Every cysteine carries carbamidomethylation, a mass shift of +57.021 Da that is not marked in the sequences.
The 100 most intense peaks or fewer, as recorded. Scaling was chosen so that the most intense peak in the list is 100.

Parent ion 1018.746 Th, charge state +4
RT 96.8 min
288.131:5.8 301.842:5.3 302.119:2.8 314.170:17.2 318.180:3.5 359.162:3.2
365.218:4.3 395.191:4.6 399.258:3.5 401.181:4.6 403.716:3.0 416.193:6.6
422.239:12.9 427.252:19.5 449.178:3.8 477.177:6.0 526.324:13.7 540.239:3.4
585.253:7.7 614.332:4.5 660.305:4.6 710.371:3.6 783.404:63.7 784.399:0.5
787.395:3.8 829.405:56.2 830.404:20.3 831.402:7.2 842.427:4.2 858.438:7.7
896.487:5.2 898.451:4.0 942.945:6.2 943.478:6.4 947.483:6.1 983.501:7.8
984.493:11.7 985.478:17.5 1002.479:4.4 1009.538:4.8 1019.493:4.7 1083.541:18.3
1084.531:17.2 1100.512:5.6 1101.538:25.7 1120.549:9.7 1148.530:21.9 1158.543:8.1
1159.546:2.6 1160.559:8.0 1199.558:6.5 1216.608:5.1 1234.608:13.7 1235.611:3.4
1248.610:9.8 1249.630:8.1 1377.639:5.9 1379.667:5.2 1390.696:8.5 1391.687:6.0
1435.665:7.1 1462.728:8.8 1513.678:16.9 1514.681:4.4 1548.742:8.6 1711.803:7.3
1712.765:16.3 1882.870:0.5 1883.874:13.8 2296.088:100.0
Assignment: VVDLVM(ox)NAGSVFIGAWTPESVGDYSAGVNHSLPTYGFAK (confidence 0.90)
Formula: C185H275N45O57S
Bonds covered: 20 of 38
From protein: Histidine biosynthesis trifunctional protein (SMACR_02870, A0A8S8ZWA6)
Protein's organism: Sordaria macrospora
Measured neutral mass: 4070.955 Da
Stretches of unproven order: V1-D3, M6-N7, G9-S10, I13-T17, P18-V21, G22-D23, S25-A26, G27-V28, P33-Y35, F37-K39
Matched peaks: 288.131 [internal WT], 314.170 [b3], 318.180 [internal FIG], 365.218 [y3], 399.258 [a4], 416.193 [internal GAWT], 422.239 [y4], 427.252 [b4], 526.324 [b5], 783.404 [y7], 787.395 [b7], 858.438 [b8], 896.487 [y8], 898.451 [b9-NH3], 983.501 [y9], 984.493 [b10-H2O], 985.478 [b10-NH3], 1002.479 [b10], 1083.541 [b11-H2O], 1101.538 [b11], 1120.549 [y10], 1148.530 [y22++], 1216.608 [y11-H2O], 1234.608 [y11], 1235.611 [y11 isotope], 1248.610 [b12], 1390.696 [y13], 1548.742 [y15], 1711.803 [y16], 1883.874 [y18], 2296.088 [y22]

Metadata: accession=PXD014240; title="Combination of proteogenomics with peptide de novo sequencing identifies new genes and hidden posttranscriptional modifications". Source organism: Sordaria macrospora. Sample details: strain: R19027 (wild type); genotype: wild type; genome: PRJNA391581; material: mycelium; time: 7 days; medium: BMM liquid medium; method: trypsin digestion, pH 8. Protease for the digest: trypsin.